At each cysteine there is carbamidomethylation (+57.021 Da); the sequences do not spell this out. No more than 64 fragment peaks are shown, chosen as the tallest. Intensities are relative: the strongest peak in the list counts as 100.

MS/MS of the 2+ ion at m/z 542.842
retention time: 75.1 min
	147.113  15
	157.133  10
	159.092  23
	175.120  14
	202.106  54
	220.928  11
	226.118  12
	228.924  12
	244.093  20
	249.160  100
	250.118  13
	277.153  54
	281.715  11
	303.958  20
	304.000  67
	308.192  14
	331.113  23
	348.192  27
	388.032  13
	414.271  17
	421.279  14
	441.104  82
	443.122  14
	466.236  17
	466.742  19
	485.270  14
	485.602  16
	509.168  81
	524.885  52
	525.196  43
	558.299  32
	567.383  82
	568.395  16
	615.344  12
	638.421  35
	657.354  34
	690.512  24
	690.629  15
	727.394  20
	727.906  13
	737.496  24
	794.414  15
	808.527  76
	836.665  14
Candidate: YLAVAPPIIK (confidence 99%)
Modified residues: none; Formula: C54H89N11O12; Backbone bonds with an ion: 6 of 9; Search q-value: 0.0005; Species: Danio rerio; Residues whose order the peaks leave open: Y1-L2, P7-I9
Assigned peaks: y1 = 147.113 | a2 = 249.160 | b2 = 277.153 | b3 = 348.192 | internal PPII = 421.279 | y5 = 567.383 | b6 = 615.344 | y6 = 638.421 | y7 = 737.496 | y8 = 808.527

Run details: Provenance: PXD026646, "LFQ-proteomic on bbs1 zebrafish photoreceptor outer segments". Sample source (organism): Danio rerio. Recorded for this sample: material: photoreceptor outer segments (retina); genotype: wild type sibling; time: adult, 5 months; extract: sucrose gradient enriched outer segments. The digest was prepared with trypsin. The peptide ions were fragmented by HCD; the mass spectrometer was Q Exactive HF.